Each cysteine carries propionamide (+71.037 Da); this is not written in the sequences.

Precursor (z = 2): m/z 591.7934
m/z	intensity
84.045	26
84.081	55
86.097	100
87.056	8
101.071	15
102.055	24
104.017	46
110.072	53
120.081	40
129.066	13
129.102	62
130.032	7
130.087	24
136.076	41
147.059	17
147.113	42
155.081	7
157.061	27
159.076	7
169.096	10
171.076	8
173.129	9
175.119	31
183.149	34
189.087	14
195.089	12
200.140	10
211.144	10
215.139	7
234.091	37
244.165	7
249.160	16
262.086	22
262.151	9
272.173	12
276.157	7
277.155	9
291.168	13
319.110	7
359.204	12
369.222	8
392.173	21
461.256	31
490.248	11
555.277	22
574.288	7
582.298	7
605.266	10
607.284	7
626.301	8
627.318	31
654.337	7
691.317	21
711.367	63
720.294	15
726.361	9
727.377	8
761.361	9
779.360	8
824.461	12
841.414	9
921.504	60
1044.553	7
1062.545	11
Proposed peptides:
1. CSPIGVYTSGK 0.99
PTMs: only the fixed ones
Elemental formula: C51H83N13O17S
Monoisotopic mass: 1181.5751 Da
Precursor error: -2.4 ppm
Intensity explained: 45%
Precursor neutral mass: 1181.572 Da
Matched peaks:
Imm-L/I	86.097
y_7	711.367
y_1-H2O	129.102
y_9	921.504
Imm-K-NH3	84.081
y_1	147.113
Imm-Y	136.076
a_2	234.091
y_9^2+	461.256
y_1-NH3	130.087
b_2	262.086
y_5	555.277
a_1	147.059
y_3	291.168

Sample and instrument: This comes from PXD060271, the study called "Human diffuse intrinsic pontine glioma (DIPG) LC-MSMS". The sample analysed here came from Homo sapiens. Digestion of the proteins employed trypsin. MS2 spectra: HCD, acquired on Q Exactive HF.